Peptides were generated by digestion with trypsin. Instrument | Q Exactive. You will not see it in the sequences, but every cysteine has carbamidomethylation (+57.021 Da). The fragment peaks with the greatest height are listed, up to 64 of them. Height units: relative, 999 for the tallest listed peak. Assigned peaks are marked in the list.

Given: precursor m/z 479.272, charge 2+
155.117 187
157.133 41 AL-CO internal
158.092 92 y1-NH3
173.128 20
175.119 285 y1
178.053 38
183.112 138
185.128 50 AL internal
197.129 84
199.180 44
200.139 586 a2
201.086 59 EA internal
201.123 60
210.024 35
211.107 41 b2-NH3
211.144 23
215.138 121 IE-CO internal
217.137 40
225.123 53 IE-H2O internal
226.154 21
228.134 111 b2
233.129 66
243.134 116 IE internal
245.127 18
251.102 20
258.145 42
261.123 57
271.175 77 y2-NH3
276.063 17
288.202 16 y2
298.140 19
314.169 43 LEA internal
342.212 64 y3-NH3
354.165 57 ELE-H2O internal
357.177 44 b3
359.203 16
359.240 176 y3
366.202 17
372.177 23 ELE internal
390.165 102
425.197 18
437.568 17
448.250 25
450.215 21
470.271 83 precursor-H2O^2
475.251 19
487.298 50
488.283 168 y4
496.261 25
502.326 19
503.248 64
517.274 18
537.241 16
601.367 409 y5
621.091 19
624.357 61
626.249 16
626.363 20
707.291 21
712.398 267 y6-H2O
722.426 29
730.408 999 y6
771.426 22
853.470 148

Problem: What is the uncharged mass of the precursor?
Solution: 956.529 Da, from (m/z − 1.00728) × 2.

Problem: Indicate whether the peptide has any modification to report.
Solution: The answer is no.

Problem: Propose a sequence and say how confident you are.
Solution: NIELEALR (near certain, 99%)

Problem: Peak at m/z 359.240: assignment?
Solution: The m/z 359.240 peak is y3, meaning the last 3 residues (ALR), charge 1+.

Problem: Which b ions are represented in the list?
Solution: b2 and b3.

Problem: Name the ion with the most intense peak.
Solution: mz=730.408; ion=y6; description=the last 6 residues (ELEALR), charge 1+

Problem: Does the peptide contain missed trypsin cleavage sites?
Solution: Zero.